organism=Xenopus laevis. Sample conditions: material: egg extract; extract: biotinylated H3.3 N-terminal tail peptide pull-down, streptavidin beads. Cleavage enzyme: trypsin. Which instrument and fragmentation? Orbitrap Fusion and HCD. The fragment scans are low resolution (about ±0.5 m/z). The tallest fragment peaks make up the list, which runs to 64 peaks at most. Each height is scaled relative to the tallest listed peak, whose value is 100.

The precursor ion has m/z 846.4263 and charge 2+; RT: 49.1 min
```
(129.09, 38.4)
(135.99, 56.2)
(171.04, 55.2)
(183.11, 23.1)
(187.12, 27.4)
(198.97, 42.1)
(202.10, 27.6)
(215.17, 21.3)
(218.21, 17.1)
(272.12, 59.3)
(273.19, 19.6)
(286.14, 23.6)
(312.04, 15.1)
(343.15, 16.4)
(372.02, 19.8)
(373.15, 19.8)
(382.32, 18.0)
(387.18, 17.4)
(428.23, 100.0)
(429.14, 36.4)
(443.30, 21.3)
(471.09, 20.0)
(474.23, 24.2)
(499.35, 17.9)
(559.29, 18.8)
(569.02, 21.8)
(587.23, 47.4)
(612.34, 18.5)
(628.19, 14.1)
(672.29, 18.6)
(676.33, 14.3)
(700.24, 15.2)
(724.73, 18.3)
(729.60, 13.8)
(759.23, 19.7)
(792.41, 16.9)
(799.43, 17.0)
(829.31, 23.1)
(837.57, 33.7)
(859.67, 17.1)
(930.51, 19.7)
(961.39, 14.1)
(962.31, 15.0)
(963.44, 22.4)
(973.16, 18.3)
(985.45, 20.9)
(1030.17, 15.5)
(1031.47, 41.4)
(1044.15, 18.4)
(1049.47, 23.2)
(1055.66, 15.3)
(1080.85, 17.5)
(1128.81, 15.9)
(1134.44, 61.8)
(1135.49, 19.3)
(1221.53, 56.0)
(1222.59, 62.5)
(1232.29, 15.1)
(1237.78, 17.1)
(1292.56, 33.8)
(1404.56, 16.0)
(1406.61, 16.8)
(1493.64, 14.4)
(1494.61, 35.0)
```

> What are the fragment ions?
218.21	y2
428.23	y4
499.35	y5
612.34	y6
829.31	y8
930.51	y9
1031.47	y10
1134.44	y11
1221.53	y12
1292.56	y13
1406.61	y14
1493.64	y15
198.97	b2
286.14	b3
471.09	b5
129.09	y1-H2O
171.04	a2
837.57	parent-H2O 2+
429.14	y4 isotope
1135.49	y11 isotope

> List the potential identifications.
VVSNASCTTNCLAPLAK [very strong, 99%]

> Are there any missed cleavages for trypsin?
Missed sites: 0.